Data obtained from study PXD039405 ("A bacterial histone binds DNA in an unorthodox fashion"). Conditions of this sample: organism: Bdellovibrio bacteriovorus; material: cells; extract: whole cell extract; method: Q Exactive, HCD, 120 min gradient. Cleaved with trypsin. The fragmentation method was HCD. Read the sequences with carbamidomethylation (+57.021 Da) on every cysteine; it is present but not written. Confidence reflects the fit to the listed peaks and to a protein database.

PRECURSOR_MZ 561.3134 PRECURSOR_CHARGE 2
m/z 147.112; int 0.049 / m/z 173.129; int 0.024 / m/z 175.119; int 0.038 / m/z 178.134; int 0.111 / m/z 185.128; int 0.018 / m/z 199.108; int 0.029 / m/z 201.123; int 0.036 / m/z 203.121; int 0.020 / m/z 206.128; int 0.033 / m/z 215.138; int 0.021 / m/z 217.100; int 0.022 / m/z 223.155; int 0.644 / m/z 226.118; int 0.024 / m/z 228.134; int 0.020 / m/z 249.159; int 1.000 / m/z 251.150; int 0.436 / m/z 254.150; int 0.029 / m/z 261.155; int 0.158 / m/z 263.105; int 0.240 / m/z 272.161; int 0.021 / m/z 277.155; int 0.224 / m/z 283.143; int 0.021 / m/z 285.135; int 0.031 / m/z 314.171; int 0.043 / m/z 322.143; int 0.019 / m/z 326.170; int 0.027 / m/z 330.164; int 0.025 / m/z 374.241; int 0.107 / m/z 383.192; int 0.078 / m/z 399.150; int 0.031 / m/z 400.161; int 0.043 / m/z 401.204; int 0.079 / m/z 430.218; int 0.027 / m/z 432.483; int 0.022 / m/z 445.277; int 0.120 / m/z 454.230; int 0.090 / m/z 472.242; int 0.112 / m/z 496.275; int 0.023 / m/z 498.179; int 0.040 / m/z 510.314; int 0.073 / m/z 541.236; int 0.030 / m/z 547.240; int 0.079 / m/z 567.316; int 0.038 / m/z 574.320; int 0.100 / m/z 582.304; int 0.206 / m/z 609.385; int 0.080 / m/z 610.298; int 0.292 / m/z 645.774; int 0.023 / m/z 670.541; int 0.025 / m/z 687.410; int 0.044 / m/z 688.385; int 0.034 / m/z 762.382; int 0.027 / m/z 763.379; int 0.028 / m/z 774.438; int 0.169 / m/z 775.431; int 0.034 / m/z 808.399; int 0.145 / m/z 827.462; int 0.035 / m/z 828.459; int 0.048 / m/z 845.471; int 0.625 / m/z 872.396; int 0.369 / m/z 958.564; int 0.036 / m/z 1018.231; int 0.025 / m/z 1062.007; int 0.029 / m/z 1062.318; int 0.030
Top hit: YIASIEALNK
Assignment confidence: 0.99
PTMs: none
Formula: C51H84N12O16
Calculated mass: 1120.6128 Da
Precursor mass error: -0.5 ppm
Intensity explained: 45%
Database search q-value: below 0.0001
Order taken from the database: none
What each peak is:
m/z 147.112; int 0.049; ion y1 / m/z 173.129; int 0.024; ion int SI-28 / m/z 175.119; int 0.038; ion n/a / m/z 178.134; int 0.111; ion n/a / m/z 185.128; int 0.018; ion int IA / m/z 199.108; int 0.029; ion n/a / m/z 201.123; int 0.036; ion int SI / m/z 203.121; int 0.020; ion n/a / m/z 206.128; int 0.033; ion n/a / m/z 215.138; int 0.021; ion n/a / m/z 217.100; int 0.022; ion n/a / m/z 223.155; int 0.644; ion n/a / m/z 226.118; int 0.024; ion n/a / m/z 228.134; int 0.020; ion int LN / m/z 249.159; int 1.000; ion a2 / m/z 251.150; int 0.436; ion n/a / m/z 254.150; int 0.029; ion int IAS-18 / m/z 261.155; int 0.158; ion y2 / m/z 263.105; int 0.240; ion n/a / m/z 272.161; int 0.021; ion int IAS / m/z 277.155; int 0.224; ion b2 / m/z 283.143; int 0.021; ion n/a / m/z 285.135; int 0.031; ion n/a / m/z 314.171; int 0.043; ion int IEA / m/z 322.143; int 0.019; ion n/a / m/z 326.170; int 0.027; ion n/a / m/z 330.164; int 0.025; ion int SIE / m/z 374.241; int 0.107; ion y3 / m/z 383.192; int 0.078; ion n/a / m/z 399.150; int 0.031; ion n/a / m/z 400.161; int 0.043; ion n/a / m/z 401.204; int 0.079; ion int ASIE / m/z 430.218; int 0.027; ion n/a / m/z 432.483; int 0.022; ion n/a / m/z 445.277; int 0.120; ion y4 / m/z 454.230; int 0.090; ion n/a / m/z 472.242; int 0.112; ion n/a / m/z 496.275; int 0.023; ion n/a / m/z 498.179; int 0.040; ion n/a / m/z 510.314; int 0.073; ion n/a / m/z 541.236; int 0.030; ion n/a / m/z 547.240; int 0.079; ion n/a / m/z 567.316; int 0.038; ion n/a / m/z 574.320; int 0.100; ion y5 / m/z 582.304; int 0.206; ion n/a / m/z 609.385; int 0.080; ion n/a / m/z 610.298; int 0.292; ion n/a / m/z 645.774; int 0.023; ion n/a / m/z 670.541; int 0.025; ion n/a / m/z 687.410; int 0.044; ion y6 / m/z 688.385; int 0.034; ion n/a / m/z 762.382; int 0.027; ion n/a / m/z 763.379; int 0.028; ion n/a / m/z 774.438; int 0.169; ion y7 / m/z 775.431; int 0.034; ion n/a / m/z 808.399; int 0.145; ion n/a / m/z 827.462; int 0.035; ion y8-18 / m/z 828.459; int 0.048; ion y8-17 / m/z 845.471; int 0.625; ion y8 / m/z 872.396; int 0.369; ion n/a / m/z 958.564; int 0.036; ion y9 / m/z 1018.231; int 0.025; ion n/a / m/z 1062.007; int 0.029; ion n/a / m/z 1062.318; int 0.030; ion n/a